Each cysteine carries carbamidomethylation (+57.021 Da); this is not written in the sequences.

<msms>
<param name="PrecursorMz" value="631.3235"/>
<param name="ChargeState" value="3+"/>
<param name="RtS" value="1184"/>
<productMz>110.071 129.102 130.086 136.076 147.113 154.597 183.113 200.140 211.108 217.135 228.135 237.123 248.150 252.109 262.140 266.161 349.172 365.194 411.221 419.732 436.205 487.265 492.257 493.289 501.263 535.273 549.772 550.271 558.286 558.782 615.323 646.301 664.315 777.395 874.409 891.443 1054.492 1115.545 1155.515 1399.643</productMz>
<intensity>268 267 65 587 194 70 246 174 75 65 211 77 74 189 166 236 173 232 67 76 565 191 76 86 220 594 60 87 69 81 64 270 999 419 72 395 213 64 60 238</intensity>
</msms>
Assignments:
y1 +K: 147.113
y2 +D: 262.140
y3 +S: 349.172
y4 +S: 436.205
y5 +V: 535.273
y6 +E: 664.315
y7 +I: 777.395
y8 +N: 891.443
b2 +LN: 228.135
b3 +H: 365.194
b4 +K: 493.289
b7^2 +PFT: 419.732
b8^2 +Y: 501.263
b9^2 +N: 558.286
y1-18: 129.102
y1-17: 130.086
y6-18: 646.301
y8-17: 874.409
b2-17: 211.108
b7-17^2: 411.221
b8-18^2: 492.257
b9-17^2: 549.772
a2: 200.140
internal-NH: 252.109
internal-HK: 266.161
immonium H: 110.071
immonium Y: 136.076
Match: LNHKPFTYNIEVSSDK
Assignment confidence: confident
Mods: none
Chemical formula: C85H130N22O27
Intensity explained: 82%
Backbone bonds with an ion: 12 of 15
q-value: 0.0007
Precursor neutral mass: 1890.949 Da
Residues whose order the peaks leave open: L1-N2, P5-T7

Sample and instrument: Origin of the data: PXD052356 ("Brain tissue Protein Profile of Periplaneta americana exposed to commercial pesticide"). The sample was taken from Periplaneta americana. Proteome of brain tissue from American cockroaches killed by exposure to a commercial pesticide (Laxman Rekha) was profiled to identify proteins expressed under pesticide stress. A single pooled brain lysate from treated insects was analysed. Brain lysate in urea/thiourea buffer, TCEP/DTT reduction, trypsin digestion, desalting; EASY-nLC 1200 with PepMap C18 50 cm column, 60 min gradient; Q Exactive Plus Orbitrap, m/z 350-2000. Recorded for this sample: material: brain tissue; treatment: commercial pesticide (Laxman Rekha). Proteolysis: trypsin. Ion dissociation was performed by HCD.